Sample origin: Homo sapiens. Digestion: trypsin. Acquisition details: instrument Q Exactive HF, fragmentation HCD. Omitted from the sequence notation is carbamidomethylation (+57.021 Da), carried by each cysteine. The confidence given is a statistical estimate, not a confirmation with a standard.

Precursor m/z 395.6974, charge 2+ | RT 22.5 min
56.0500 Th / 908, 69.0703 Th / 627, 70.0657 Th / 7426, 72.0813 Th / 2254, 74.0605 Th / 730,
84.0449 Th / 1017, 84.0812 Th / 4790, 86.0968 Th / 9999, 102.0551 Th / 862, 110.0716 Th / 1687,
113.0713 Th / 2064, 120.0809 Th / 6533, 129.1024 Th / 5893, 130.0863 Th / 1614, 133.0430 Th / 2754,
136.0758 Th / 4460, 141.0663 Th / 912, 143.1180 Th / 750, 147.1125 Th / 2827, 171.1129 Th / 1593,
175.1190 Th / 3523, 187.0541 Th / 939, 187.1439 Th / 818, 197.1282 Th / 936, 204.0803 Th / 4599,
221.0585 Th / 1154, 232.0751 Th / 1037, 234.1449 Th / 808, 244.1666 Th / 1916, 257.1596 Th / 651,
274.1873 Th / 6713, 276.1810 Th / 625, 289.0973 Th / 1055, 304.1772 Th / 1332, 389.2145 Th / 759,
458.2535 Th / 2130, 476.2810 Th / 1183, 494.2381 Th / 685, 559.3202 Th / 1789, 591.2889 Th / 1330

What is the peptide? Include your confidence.
1. CAGIDVR [0.99]

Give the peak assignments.
72.0813 -> imm V | 86.0968 -> imm L/I | 133.0430 -> a1+ | 175.1190 -> y1+ | 204.0803 -> a2+ | 232.0751 -> b2+ | 257.1596 -> y2-NH3+ | 274.1873 -> y2+ | 289.0973 -> b3+ | 389.2145 -> y3+ | 559.3202 -> y5+